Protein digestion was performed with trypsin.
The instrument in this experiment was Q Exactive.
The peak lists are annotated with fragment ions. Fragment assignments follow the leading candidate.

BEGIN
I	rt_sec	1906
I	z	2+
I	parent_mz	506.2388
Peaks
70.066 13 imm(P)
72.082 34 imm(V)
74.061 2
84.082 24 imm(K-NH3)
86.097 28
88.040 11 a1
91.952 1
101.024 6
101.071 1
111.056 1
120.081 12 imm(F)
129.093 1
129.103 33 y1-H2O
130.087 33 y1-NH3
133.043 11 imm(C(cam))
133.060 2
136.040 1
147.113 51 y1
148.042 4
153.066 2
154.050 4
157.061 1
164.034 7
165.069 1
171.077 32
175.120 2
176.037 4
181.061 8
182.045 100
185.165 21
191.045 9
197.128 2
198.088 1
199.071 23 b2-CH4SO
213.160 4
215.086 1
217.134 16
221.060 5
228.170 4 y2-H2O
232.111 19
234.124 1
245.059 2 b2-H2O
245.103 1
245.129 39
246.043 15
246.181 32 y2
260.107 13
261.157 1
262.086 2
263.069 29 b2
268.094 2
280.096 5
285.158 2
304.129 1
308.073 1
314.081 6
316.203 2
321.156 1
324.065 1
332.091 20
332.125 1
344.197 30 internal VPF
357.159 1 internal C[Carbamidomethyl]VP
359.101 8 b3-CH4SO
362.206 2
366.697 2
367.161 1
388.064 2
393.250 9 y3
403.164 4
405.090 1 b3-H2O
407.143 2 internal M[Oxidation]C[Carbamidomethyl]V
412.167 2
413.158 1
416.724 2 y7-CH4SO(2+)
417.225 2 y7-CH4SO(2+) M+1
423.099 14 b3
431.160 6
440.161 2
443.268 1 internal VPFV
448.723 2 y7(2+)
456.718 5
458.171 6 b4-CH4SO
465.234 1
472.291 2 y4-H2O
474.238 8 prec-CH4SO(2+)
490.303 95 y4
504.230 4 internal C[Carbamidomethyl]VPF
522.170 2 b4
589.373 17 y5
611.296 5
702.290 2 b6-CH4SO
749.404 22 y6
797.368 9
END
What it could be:
1. DM[Oxidation]C[Carbamidomethyl]VPFVK: almost certain, 99%
Mods: oxidation on M2 and carbamidomethylation on C3; Molecular formula: C44H70N10O13S2; Theoretical neutral mass: 1010.4565 Da; Explained intensity: 55%